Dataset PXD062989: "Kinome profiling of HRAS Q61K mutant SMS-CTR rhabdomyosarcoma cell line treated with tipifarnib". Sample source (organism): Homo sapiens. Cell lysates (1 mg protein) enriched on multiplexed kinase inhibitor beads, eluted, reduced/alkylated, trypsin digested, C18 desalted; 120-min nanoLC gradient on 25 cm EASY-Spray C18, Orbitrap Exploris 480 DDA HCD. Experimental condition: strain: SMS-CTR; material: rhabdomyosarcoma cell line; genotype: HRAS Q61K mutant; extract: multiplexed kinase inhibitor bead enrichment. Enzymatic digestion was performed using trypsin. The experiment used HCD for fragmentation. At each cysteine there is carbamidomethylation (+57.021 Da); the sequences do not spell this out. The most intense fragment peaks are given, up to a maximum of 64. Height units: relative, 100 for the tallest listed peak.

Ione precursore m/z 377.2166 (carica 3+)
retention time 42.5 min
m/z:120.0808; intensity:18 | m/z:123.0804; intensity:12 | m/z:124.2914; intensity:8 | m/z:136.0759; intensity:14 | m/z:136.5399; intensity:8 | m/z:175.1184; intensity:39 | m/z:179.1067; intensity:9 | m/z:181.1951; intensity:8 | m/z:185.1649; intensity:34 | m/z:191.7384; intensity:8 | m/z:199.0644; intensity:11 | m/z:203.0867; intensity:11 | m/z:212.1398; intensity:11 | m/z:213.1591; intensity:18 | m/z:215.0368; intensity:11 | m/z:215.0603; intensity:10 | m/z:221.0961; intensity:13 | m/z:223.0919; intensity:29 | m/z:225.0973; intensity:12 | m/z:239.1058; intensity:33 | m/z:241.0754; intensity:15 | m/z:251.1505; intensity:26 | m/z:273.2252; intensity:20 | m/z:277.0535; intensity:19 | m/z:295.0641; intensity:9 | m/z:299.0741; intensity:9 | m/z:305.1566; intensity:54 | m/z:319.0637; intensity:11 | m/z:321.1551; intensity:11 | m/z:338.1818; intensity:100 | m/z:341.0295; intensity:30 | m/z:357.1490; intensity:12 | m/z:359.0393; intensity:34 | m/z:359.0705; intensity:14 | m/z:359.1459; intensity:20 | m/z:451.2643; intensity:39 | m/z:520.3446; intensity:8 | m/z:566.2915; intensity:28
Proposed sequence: LHSLDLIYR (prob. 0.99)
Formula: C52H84N14O14; Theoretical neutral mass: 1128.6291 Da; Neutral mass: 1128.628 Da; Stretches of unproven order: L1-H2, L6-Y8
Interpreted peaks: 175.12 = y_1, 251.15 = b_2, 338.18 = b_3, 451.26 = b_4, 566.29 = b_5, 321.16 = y_2-NH3, 136.08 = Imm-Y